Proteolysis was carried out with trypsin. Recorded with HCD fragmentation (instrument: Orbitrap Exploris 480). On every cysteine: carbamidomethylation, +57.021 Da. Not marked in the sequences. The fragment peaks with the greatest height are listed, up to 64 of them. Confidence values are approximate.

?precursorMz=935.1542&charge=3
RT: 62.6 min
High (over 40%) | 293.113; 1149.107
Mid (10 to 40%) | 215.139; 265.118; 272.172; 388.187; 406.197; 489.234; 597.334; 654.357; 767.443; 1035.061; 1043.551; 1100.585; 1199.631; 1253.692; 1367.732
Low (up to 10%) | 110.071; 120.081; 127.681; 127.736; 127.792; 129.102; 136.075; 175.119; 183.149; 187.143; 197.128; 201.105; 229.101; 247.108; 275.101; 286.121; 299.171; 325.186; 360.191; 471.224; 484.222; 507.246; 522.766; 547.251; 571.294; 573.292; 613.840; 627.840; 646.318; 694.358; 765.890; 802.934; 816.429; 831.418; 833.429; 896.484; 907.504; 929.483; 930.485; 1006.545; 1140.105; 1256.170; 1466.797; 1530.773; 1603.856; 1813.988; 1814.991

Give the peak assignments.
y1 at 175.119 | y2 at 272.172 | y5 at 597.334 | y5^2 at 299.171 | y6 at 654.357 | y7 at 767.443 | y8 at 896.484 | y9 at 1043.551 | y11 at 1253.692 | y12 at 1367.732 | y13 at 1466.797 | y14 at 1603.856 | y16 at 1813.988 | y16^2 at 907.504 | y18^2 at 1006.545 | y19^2 at 1035.061 | y20^2 at 1100.585 | y21^2 at 1149.107 | y22^2 at 1199.631 | y23^2 at 1256.170 | b2 at 293.113 | b3 at 406.197 | b4 at 507.246 | y21-H2O^2 at 1140.105 | b2-H2O at 275.101 | b3-H2O at 388.187 | b4-H2O at 489.234 | a2 at 265.118 | p-NH3^3 at 929.483 | int(LT-CO) at 187.143 | int(PV) at 197.128 | int(PM-CO) at 201.105 | int(LT) at 215.139 | int(PM) at 229.101 | int(PMG) at 286.121 | int(NPI) at 325.186 | int(PMGPT) at 484.222 | imm(H) at 110.071 | imm(F) at 120.081 | imm(Y) at 136.075 | y16+i at 1814.991

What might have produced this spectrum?
EYLTPMGPTPLHVNPIFEIGPVEPR, probability 99%

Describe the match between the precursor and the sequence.
The calculated m/z equals 935.1544; accordingly, the error equals -0.3 ppm.

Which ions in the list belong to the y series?
y1, y2, y5, y6, y7, y8, y9, y11, y12, y13, y14, y16, y18, y19, y20, y21, y22 and y23.

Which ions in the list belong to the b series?
b2, b3 and b4.